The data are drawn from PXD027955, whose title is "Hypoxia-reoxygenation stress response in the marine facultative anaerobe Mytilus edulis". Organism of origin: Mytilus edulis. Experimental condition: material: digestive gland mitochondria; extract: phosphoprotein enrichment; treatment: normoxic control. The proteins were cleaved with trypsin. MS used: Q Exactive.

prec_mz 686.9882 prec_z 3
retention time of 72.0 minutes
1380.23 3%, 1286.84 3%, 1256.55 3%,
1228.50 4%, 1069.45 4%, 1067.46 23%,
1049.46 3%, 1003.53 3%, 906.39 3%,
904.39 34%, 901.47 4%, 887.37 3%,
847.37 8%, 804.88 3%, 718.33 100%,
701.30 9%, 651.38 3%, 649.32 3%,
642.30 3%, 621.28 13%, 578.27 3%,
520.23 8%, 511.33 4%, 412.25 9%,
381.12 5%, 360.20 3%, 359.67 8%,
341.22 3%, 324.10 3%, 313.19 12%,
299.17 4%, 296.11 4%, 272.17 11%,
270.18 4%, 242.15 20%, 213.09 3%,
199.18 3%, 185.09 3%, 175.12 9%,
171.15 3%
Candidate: IQAVVASYC(cam)YGEPTC(cam)GQR
How sure: highly likely
Modifications: carbamidomethylation on C9 and carbamidomethylation on C15
Elemental formula: C87H135N25O29S2
Monoisotopic mass: 2057.9299 Da
Error: +6.2 ppm
Source protein: SCP2 (MEDL_30996, A0A8S3SGH8)
Observed mass: 2057.943 Da
Assignments:
1380.23 3% <?>, 1286.84 3% <?>, 1256.55 3% <?>,
1228.50 4% <?>, 1069.45 4% <?>, 1067.46 23% <y9>,
1049.46 3% <y9-H2O>, 1003.53 3% <?>, 906.39 3% <?>,
904.39 34% <y8>, 901.47 4% <?>, 887.37 3% <y8-NH3>,
847.37 8% <y7>, 804.88 3% <?>, 718.33 100% <y6>,
701.30 9% <y6-NH3>, 651.38 3% <b7-H2O>, 649.32 3% <?>,
642.30 3% <?>, 621.28 13% <y5>, 578.27 3% <?>,
520.23 8% <y4>, 511.33 4% <b5>, 412.25 9% <b4>,
381.12 5% <internal C(cam)YG>, 360.20 3% <y3>, 359.67 8% <y6(2+)>,
341.22 3% <internal AVVA>, 324.10 3% <internal YC(cam)>, 313.19 12% <b3>,
299.17 4% <internal QAV>, 296.11 4% <internal YC(cam)-CO>, 272.17 11% <?>,
270.18 4% <internal AVV>, 242.15 20% <b2>, 213.09 3% <?>,
199.18 3% <?>, 185.09 3% <?>, 175.12 9% <y1>,
171.15 3% <?>